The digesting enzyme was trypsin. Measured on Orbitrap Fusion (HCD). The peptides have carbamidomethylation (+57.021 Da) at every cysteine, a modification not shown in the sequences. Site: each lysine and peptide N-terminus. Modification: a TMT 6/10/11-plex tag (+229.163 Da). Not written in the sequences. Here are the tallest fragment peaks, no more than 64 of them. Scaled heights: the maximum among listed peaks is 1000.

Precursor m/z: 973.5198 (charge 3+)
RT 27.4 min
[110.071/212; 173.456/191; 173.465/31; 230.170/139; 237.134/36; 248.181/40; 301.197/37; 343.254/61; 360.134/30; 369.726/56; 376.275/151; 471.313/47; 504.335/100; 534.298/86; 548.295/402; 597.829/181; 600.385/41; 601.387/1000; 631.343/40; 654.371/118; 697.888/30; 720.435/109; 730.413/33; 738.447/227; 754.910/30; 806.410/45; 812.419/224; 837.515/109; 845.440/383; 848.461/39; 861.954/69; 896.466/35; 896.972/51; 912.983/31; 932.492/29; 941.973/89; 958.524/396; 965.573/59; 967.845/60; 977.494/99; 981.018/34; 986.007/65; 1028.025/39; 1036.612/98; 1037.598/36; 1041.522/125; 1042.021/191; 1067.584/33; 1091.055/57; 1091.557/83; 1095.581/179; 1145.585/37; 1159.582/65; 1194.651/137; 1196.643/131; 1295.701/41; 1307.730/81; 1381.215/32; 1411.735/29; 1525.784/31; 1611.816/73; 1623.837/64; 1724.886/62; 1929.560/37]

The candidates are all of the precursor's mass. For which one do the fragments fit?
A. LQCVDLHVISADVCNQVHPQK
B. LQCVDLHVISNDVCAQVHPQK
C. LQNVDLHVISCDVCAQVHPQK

Selected: B, LQCVDLHVISNDVCAQVHPQK. b and y ions matched: 29 for A, 37 for B and 22 for C.

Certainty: almost certain, 99%
Assignments: 110.071: Imm-H; 230.170: whole tag; 237.134: internal-HV; 301.197: y3^2; 343.254: b1; 360.134: internal-CAQ; 369.726: y4^2; 376.275: y1; 471.313: b2; 504.335: y2; 548.295: b7^2; 597.829: b8^2; 601.387: y3; 631.343: b3; 654.371: b9^2; 697.888: b10^2; 720.435: y4-H2O; 730.413: b4; 738.447: y4; 754.910: b11^2; 806.410: y12^2; 812.419: b12^2; 837.515: y5; 845.440: b5; 861.954: b13^2; 941.973: b14^2; 958.524: b6; 965.573: y6; 967.845: parent-NH3^3; 977.494: b15^2; 981.018: y15^2; 1036.612: y7; 1041.522: b16^2; 1042.021: b16^2+i; 1067.584: a7; 1091.055: b17^2; 1091.557: b17^2+i; 1095.581: b7; 1159.582: b18^2; 1194.651: b8; 1196.643: y8; 1295.701: y9; 1307.730: b9; 1611.816: y12; 1623.837: b12; 1724.886: y13